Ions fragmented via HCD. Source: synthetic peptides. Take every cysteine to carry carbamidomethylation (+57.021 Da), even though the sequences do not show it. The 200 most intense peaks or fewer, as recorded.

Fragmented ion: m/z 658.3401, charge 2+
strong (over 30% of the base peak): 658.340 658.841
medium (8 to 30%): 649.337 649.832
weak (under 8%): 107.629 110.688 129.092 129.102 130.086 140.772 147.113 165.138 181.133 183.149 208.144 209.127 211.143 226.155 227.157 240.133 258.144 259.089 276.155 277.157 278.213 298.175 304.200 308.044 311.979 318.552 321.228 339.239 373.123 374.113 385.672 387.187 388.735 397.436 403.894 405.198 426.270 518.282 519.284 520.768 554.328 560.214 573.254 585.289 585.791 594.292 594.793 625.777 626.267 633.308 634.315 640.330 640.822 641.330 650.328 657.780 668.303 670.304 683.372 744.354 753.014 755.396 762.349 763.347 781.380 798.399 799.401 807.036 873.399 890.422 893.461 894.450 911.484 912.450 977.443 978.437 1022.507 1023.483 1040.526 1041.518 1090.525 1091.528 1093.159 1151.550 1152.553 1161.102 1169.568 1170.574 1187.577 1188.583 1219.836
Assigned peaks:
mz,ion
147.113,y(1)
276.155,y(2)
405.198,y(3)
518.282,y(4)
633.308,y(5)
762.349,y(6)
977.443,y(8)
1090.525,y(9)
1187.577,y(10)
594.292,y(10)^2
226.155,b(2)
339.239,b(3)
426.270,b(4)
554.328,b(5)
683.372,b(6)
798.399,b(7)
911.484,b(8)
1040.526,b(9)
520.768,b(9)^2
1169.568,b(10)
585.289,b(10)^2
129.102,y(1)-H2O
130.086,y(1)-NH3
258.144,y(2)-H2O
387.187,y(3)-H2O
208.144,b(2)-H2O
209.127,b(2)-NH3
321.228,b(3)-H2O
781.380,b(7)-NH3
894.450,b(8)-NH3
1022.507,b(9)-H2O
1151.550,b(10)-H2O
649.337,p-H2O^2
649.832,p-NH3^2
658.340,p^2
183.149,int. PL-CO
211.143,int. PL
298.175,int. PLS
670.304,int. PLSQED
227.157,b(2) 13C
277.157,y(2) 13C
519.284,y(4) 13C
585.791,b(10)^2 13C
594.793,y(10)^2 13C
634.315,y(5) 13C
650.328,p-NH3^2 13C
658.841,p^2 13C
763.347,y(6) 13C
799.401,b(7) 13C
978.437,y(8) 13C
1091.528,y(9) 13C
1170.574,b(10) 13C
1188.583,y(10) 13C
Putative peptide: KPLSQEDLEEK - 0.99
Molecular formula: C56H94N14O22 | Mass error: -0.8 ppm | Matched intensity: 95% | Cleavages seen: 10 of 10 | Residues whose order the peaks leave open: none